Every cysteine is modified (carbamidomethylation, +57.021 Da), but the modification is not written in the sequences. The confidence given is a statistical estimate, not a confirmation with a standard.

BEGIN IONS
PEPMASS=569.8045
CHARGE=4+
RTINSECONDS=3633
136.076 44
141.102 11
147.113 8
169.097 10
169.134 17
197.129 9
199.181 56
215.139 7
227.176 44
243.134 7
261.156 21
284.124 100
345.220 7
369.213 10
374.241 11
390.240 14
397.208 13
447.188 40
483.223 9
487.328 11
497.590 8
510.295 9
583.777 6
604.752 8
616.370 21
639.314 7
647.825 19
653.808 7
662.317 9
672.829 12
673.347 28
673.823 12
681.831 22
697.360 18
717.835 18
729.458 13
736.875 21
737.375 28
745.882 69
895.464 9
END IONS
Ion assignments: imm(Y) 136.076, internal-PA-CO 141.102, y1 147.113, internal-PA 169.097, internal-PV-CO 169.134, internal-PV 197.129, a2 199.181, internal-LE-CO 215.139, b2 227.176, internal-LE 243.134, y2 261.156, internal-PAD 284.124, y3 374.241, b3 390.240, internal-PADI 397.208, internal-YPAD 447.188, y4 487.328, y5 616.370, y11-NH3²⁺ 639.314, y11²⁺ 647.825, b6 673.347, y12²⁺ 697.360, y6 729.458, y13-H2O²⁺ 736.875, y13-NH3²⁺ 737.375, y13²⁺ 745.882, y16²⁺ 895.464
Ranked matches:
1. LLYPADIPVGNDQLLELLNK + a calcium ion in place of two protons (+37.947 Da) (site open) - 90%
Measured neutral mass: 2275.189 Da

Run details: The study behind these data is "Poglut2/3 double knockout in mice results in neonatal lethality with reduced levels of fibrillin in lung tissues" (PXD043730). The biological source of the sample is Mus musculus. For digestion, trypsin was used. Fragmentation by HCD; spectra measured on Q Exactive.